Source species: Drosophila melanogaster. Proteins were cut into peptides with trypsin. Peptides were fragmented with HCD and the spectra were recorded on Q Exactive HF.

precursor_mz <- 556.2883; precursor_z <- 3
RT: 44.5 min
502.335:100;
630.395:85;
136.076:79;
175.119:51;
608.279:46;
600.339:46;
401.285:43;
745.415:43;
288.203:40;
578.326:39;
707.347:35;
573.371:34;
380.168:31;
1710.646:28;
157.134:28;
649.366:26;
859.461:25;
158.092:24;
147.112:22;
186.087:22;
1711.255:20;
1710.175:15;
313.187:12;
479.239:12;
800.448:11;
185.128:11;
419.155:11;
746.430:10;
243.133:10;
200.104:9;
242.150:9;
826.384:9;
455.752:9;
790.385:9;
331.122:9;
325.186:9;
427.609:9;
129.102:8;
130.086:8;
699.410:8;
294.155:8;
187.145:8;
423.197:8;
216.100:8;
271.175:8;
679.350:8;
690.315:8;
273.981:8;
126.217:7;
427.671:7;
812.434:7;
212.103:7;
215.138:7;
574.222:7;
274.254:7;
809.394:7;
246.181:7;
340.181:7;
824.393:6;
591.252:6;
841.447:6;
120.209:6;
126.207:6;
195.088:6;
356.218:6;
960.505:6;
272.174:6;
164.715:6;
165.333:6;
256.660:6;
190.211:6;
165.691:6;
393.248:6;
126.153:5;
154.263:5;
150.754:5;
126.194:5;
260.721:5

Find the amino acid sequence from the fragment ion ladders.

From precursor m/z 556.2883 and charge 3+, the neutral mass comes to 1665.843 Da.

Starting from water plus a proton (19.018), the y series reads from the C-terminus:
y1 175.119: +156.101 = R
y2 288.203: +113.084 = L/I
y3 401.285: +113.082 = L/I
y4 502.335: +101.050 = T
y5 573.371: +71.036 = A
y6 630.395: +57.024 = G
y7 745.415: +115.020 = D
y8 859.461: +114.046 = N
y9 960.505: +101.044 = T
From the last y ion to the intact peptide (MH+): 706.35 = a stretch that the mass alone does not identify

Starting from a proton (1.007), the b series reads from the N-terminus:
b2 186.087: +185.080 = possibly A + N, or G + Q
b4 380.168: +194.081 = possibly G + H
b5 479.239: +99.071 = V
b6 608.279: +129.040 = E
b7 707.347: +99.068 = V

Result: (185.080 Da)(194.081 Da)VEVTNDGATLLR, incomplete where a mass is shown. L = Leu or Ile.

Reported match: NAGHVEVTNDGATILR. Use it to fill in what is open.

NA weighs 185.080, for the gap of 185.080.
GH weighs 194.080, for the gap of 194.081.
The whole peptide comes to 1665.843 Da, against 1665.843 measured.

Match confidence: 99%
Marked peaks: 158.092 = a2, 175.119 = y1, 186.087 = b2, 187.145 = internal TI-CO, 195.088 = internal GH, 215.138 = internal TI, 216.100 = internal TN, 271.175 = y2-NH3, 288.203 = y2, 294.155 = internal GHV, 331.122 = internal TND, 380.168 = b4, 401.285 = y3, 423.197 = internal GHVE, 479.239 = b5, 502.335 = y4, 573.371 = y5, 591.252 = b6-NH3, 608.279 = b6, 630.395 = y6, 679.350 = a7, 690.315 = b7-NH3, 707.347 = b7, 745.415 = y7, 790.385 = b8-H2O, 841.447 = y8-H2O, 859.461 = y8, 960.505 = y9